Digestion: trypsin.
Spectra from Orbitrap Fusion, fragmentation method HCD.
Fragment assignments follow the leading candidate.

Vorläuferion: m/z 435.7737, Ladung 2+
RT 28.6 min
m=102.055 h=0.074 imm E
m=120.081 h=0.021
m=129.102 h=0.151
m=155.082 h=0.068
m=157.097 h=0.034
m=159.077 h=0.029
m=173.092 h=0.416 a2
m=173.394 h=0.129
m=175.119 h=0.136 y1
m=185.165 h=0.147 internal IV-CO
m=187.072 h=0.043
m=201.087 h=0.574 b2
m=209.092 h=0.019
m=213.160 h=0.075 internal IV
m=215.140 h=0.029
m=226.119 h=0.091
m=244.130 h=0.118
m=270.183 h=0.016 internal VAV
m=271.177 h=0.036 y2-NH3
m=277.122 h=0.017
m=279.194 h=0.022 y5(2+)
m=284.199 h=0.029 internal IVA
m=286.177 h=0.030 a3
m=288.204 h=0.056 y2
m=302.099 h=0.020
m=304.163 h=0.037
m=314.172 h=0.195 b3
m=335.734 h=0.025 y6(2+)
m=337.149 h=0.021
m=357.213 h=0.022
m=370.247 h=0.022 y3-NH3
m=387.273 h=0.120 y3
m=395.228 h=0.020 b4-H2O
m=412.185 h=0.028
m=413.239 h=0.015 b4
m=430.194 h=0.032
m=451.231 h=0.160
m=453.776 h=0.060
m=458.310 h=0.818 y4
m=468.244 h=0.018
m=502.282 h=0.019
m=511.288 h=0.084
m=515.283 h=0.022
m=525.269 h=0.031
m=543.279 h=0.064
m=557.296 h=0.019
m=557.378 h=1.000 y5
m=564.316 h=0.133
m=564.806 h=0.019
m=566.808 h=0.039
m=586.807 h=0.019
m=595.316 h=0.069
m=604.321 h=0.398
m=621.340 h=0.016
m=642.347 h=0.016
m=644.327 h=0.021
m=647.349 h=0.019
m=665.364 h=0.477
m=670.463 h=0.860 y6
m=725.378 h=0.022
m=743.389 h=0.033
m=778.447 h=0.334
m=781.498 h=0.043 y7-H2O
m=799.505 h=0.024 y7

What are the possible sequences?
{"AEIVAVLR": 0.99}
Another precursor seems to contribute: VGEDKITLFER (3+, m/z 436.24): 157.097 b2 | 304.163 y2 | 451.231 y3 | 564.316 y4 | 642.347 b6 | 665.364 y5 | 778.447 y6